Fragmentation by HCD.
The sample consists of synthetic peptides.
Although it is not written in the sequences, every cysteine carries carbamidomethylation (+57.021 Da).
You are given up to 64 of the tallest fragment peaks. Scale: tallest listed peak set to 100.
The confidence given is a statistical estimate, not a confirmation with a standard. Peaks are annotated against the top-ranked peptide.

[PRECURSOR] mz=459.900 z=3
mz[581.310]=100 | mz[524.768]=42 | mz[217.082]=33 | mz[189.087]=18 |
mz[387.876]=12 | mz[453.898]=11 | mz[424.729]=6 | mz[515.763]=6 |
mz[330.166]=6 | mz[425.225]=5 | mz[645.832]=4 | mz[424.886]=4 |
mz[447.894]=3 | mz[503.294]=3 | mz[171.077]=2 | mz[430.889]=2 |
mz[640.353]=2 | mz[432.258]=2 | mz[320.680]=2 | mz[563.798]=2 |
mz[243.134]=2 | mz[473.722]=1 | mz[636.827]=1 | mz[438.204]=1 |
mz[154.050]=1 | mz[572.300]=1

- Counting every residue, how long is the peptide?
  It has 13 residues.

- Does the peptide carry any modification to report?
  No.

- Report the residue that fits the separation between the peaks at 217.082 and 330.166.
  The interval measures 113.084 and matches leucine or isoleucine (L/I), residue mass 113.084.

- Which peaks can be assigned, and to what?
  {"y4": 432.258, "y5": 503.294, "y6": 640.353, "y6++": 320.680, "y8++": 424.729, "y10++": 524.768, "y11++": 581.310, "y11+++": 387.876, "y12++": 645.832, "y12+++": 430.889, "b2": 217.082, "b3": 330.166, "b8++": 438.204, "b9++": 473.722, "y10-H2O++": 515.763, "y11-H2O++": 572.300, "y12-H2O++": 636.827, "a2": 189.087, "parent-H2O+++": 453.898, "int. EL": 243.134}

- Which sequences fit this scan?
  SELEAAHHASAVR
P(correct): 99%